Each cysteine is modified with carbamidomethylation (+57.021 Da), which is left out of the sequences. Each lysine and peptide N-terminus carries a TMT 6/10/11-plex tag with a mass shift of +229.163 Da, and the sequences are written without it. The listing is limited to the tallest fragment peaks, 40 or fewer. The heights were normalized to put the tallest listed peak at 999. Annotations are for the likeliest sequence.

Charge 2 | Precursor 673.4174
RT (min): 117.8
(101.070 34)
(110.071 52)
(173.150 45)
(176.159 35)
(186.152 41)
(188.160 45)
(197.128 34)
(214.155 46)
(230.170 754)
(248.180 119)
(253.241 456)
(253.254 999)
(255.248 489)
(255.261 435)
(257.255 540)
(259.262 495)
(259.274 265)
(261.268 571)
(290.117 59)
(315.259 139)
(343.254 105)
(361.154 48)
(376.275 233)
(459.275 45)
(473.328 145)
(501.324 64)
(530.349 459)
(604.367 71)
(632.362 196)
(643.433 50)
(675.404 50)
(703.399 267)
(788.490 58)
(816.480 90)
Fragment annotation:
376.275	y1
530.349	y3
643.433	y4
343.254	b1
501.324	b3
632.362	b4
703.399	b5
816.480	b6
315.259	a1
473.328	a3
604.367	a4
675.404	a5
788.490	a6
290.117	internal-TGM
361.154	internal-TGMA
230.170	tag ion
Interpretation: ITGMAIPGK
Confidence in the match: confident
Other candidates: none found
PTMs: only the fixed ones
Formula: C55[13C]8H110N12[15N]2O15S
Error: -0.2 ppm
Cleavages seen: 6 of 8
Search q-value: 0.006
Source protein: T-complex protein 1 subunit delta (MGAL_10B055591, A0A8B6FRQ3)
Location: 1274-1282
Protein's organism: Mytilus galloprovincialis
Order not shown by the fragments: T2-G3, P7-G8

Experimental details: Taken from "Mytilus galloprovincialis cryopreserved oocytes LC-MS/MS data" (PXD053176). Species: Mytilus galloprovincialis. The sample: material: oocytes; multiplexed conditions: seawater control, DMSO 1.5 M, ethylene glycol 1.5 M, each cryoprotectant with flash freezing or monitored slow freezing; fraction: 7. Proteolysis was carried out with trypsin. Spectrometer: LTQ Orbitrap Elite.